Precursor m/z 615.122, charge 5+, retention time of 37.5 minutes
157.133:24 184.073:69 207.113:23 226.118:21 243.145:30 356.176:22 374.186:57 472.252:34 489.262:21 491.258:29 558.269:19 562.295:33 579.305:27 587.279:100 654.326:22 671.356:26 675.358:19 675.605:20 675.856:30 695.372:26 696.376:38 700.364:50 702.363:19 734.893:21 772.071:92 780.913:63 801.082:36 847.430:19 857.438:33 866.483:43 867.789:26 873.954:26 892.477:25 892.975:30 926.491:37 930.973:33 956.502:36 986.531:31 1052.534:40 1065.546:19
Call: NKMPSLSPIDKNWPSRPYLFLDSTHK
Probability correct: 0.99
Monoisotopic mass: 3070.5699 Da
Bonds covered: 15 of 25
Taxon: Homo sapiens
Observed mass: 3070.574 Da
Order not shown by the fragments: N1-K2, P8-I9, D10-K11, P14-P17, Y18-L19, S23-K26
Interpreted peaks:
157.133 24 unknown
184.073 69 unknown
207.113 23 unknown
226.118 21 b2-17
243.145 30 b2
356.176 22 b3-18
374.186 57 b3
472.252 34 y4
489.262 21 unknown
491.258 29 unknown
558.269 19 b5
562.295 33 y9^2
579.305 27 unknown
587.279 100 y5
654.326 22 b6-17
671.356 26 b6
675.358 19 unknown
675.605 20 unknown
675.856 30 unknown
695.372 26 unknown
696.376 38 unknown
700.364 50 y6
702.363 19 unknown
734.893 21 unknown
772.071 92 y19^3
780.913 63 y13^2
801.082 36 y20^3
847.430 19 y7
857.438 33 unknown
866.483 43 unknown
867.789 26 y22^3
873.954 26 y14^2
892.477 25 unknown
892.975 30 unknown
926.491 37 unknown
930.973 33 y15^2
956.502 36 unknown
986.531 31 unknown
1052.534 40 y17^2
1065.546 19 b10-18

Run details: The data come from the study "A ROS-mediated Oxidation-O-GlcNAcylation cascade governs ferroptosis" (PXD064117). The analysed material came from Homo sapiens. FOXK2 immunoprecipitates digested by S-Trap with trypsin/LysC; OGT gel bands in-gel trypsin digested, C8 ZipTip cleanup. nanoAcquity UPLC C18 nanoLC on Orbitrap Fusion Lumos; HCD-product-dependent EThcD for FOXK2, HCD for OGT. Experimental condition: material: gel band of OGT protein; extract: SDS-PAGE in-gel trypsin digest. enzyme=trypsin. The instrument was Orbitrap Fusion Lumos, and the fragmentation method was HCD.